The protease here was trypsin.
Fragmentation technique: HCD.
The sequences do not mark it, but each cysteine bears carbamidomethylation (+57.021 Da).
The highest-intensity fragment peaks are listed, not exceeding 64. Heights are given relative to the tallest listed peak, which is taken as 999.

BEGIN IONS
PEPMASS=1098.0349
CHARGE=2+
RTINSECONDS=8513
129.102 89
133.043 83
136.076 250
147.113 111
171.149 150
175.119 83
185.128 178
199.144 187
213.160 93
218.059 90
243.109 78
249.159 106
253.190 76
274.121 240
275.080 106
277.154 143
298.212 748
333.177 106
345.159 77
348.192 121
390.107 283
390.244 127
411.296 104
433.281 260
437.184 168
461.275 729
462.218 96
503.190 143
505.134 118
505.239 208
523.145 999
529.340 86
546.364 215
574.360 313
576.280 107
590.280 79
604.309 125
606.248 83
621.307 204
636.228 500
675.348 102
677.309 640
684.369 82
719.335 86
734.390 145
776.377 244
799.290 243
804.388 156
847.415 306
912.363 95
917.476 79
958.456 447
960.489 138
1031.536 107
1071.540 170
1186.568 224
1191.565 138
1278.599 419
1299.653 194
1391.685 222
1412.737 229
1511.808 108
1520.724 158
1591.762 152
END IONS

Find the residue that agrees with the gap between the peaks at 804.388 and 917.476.
The difference is 113.088, which corresponds to leucine or isoleucine (L/I), residue mass 113.084.

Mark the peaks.
y1 +K 147.113
y3 +AD 333.177
y4 +E 462.218
y5 +Q 590.280
y6 +S 677.309
y7 +V 776.377
y8 +A 847.415
y10 +AL 1031.536
y11 +C 1191.565
y12 +S 1278.599
y13 +I 1391.685
y14 +E 1520.724
y15 +A 1591.762
b2 +VV 199.144
b7 604.309
b8 +A 675.348
b9 +E 804.388
b10 +I 917.476
y1-H2O 129.102
a2 171.149
int. GGGA 243.109
int. CAL 345.159
immonium C(cam) 133.043
immonium Y 136.076

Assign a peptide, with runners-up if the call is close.
VVYGGGAAEISCALAVSQEADK, 0.99
Probable second peptide in the scan: LVGQGASAVLLDLPNSGGEAQAK (2+, m/z 1098.09): b2 213.160, b8 684.369, y10 958.456, y11 1071.540, y12 1186.568, y13 1299.653, y14 1412.737, y15 1511.808